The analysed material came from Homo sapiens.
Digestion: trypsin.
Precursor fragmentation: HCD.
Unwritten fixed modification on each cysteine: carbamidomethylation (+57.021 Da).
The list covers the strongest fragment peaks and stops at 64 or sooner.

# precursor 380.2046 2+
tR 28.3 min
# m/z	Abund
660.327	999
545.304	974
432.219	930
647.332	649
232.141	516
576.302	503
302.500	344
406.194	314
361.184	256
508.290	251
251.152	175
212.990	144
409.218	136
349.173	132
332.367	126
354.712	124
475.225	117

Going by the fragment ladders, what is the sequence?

Neutral precursor mass: 758.395 Da, from m/z 380.2046 at charge 2+.

y series | from C-terminus | start H2O + H+ (19.018):
y2 232.141: +213.123 = a mass that would fit G + R, or N + V
y3 361.184: +129.043 = E
y4 432.219: +71.035 = A
y5 545.304: +113.085 = L/I
y6 660.327: +115.023 = D
Final y -> MH+: 99.07 = V

Reading, N- to C-terminus: VDLAE<gap 213.123> (unresolved stretches are given as masses). Leu and Ile weigh the same, so both are written L.

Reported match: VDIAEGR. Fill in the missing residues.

- GR: calculated 213.123, observed 213.123
Total: 758.392 Da calculated, 758.395 Da from the precursor.

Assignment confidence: very strong, 99%
Assigned peaks: 232.141 y2; 361.184 y3; 432.219 y4; 545.304 y5; 660.327 y6